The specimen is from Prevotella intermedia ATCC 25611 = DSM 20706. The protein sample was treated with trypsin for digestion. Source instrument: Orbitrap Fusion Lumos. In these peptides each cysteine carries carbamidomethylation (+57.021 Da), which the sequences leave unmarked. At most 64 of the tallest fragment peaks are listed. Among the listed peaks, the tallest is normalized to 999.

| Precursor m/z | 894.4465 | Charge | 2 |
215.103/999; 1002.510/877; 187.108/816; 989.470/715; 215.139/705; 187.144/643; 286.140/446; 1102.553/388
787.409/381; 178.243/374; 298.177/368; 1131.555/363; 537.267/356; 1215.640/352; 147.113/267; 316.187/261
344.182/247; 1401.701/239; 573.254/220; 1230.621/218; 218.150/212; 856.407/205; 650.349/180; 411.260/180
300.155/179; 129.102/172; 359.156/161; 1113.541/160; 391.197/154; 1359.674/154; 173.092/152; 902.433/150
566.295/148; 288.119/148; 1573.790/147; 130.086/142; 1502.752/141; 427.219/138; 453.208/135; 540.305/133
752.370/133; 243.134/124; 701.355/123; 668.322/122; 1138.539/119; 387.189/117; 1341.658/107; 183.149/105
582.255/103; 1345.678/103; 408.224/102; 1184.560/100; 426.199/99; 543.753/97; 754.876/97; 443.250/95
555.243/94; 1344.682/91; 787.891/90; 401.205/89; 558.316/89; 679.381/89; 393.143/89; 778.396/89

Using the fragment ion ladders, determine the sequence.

The neutral mass calculated from the precursor m/z 894.4465 and charge 2+ is 1786.878 Da.

y ions read from the C-terminal end; the starting point is water plus a proton (19.018):
y1 147.113: +128.095 = K
y2 218.150: +71.037 = A
y3 408.224: +190.074 = W(+3.99)
y4 537.267: +129.043 = E
y5 650.349: +113.082 = L/I
y6 787.409: +137.060 = H
y7 902.433: +115.024 = D
y8 989.470: +87.037 = S
y9 1102.553: +113.083 = L/I
y10 1215.640: +113.087 = L/I
y11 1344.682: +129.042 = E
y12 1401.701: +57.019 = G
y13 1502.752: +101.051 = T
y14 1573.790: +71.038 = A
Final y -> MH+: 214.10 = a gap, perhaps D + V

b series, read from the N-terminus, beginning at a proton (1.007):
b2 215.103: +214.096 = a gap, perhaps D + V
b3 286.140: +71.037 = A
b4 387.189: +101.049 = T
b 573.254: +186.065 = a gap, perhaps W, or A + D, or E + G
b 1138.539: +565.285 = an unassigned stretch

Putting the steps together: (214.096 Da)ATGELLSDHLEW[Trp->Kynurenin]AK. This is not a full sequence. I and L are not distinguished.

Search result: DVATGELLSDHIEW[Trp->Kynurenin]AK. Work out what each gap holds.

DV accounts for the 214.096 gap (calc. 214.095).
Its calculated mass is 1786.874 Da, and the precursor gives 1786.878.

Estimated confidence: probable, 90%
Peak annotations: b2 215.103, a2 187.108, y8 989.470, int. EL-CO 215.139, b3 286.140, y9 1102.553, y6 787.409, y4 537.267, y10 1215.640, y1 147.113, y12 1401.701, b6 573.254, y2 218.150, y5 650.349, int. GEL 300.155, y1-H2O 129.102, int. ATGE 359.156, y3-NH3 391.197, int. AT 173.092, y7 902.433, int. TGE 288.119, y14 1573.790, y1-NH3 130.086, y13 1502.752, int. LSDH 453.208, int. EL 243.134, y12^2 701.355, b7-H2O 668.322, b11 1138.539, b4 387.189, y11 M+1 1345.678, y3 408.224, b5-H2O 426.199, int. ELLS 443.250, b6-H2O 555.243, y11 1344.682, int. TGEL 401.205, y14-H2O^2 778.396